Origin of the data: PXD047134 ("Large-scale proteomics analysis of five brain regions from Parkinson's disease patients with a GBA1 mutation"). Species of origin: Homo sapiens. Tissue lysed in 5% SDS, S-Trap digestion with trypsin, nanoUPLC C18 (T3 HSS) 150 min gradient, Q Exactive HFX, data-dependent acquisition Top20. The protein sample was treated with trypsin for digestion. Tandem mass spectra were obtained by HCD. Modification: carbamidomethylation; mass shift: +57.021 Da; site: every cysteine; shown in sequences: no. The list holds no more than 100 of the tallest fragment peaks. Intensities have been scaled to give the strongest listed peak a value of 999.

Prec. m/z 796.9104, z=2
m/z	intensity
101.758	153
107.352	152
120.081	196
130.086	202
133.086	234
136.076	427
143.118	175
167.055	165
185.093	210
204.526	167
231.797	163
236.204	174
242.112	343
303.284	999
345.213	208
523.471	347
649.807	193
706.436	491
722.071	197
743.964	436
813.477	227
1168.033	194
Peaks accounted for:
mz,ion
345.213,y3 +TPK
130.086,y1-NH3
136.076,imm Y
Putative peptide: LCQSRPYETITPK
Assignment confidence: low, 60%
Also possible: none